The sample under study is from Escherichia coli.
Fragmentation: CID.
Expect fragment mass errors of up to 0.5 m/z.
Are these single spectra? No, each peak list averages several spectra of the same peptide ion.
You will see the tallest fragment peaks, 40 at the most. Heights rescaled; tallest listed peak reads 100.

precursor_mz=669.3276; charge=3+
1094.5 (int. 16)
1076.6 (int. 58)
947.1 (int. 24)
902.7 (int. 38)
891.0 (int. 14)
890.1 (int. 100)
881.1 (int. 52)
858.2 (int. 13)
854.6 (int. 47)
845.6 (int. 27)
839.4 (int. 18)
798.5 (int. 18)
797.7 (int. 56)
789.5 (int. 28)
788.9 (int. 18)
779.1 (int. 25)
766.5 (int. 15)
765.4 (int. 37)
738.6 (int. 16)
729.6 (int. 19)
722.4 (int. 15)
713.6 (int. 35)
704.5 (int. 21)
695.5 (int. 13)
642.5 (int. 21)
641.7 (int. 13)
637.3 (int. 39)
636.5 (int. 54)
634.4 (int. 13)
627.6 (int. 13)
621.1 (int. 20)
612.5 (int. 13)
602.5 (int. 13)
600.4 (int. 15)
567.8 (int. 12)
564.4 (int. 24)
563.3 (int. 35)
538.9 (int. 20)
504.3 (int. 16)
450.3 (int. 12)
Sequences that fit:
#1 INALTDHTDLM[+15.9949]TTLM[+15.9949]QR, 0.99
Chemical formula: C82H140N24O30S2 | Calculated monoisotopic mass: 2004.9609 Da | Share of listed intensity explained: 38% | From protein: Inner membrane protein YejM (yejM, P0AD27) | Residues: 485-501 | Organism: Escherichia coli | Residues the ladder does not order: T5-L10, M11-T13, M15-R17
Fragment matches: y3 450.3, b10-18^2 538.9, y4 563.3, b11-18^2 or y10-18^2 612.5, b13^2 722.4, y6 or b7 765.4, b14^2 779.1, y13^2 797.7, y14^2 854.6, y15^2 890.1, y16^2 947.1, b10 1094.5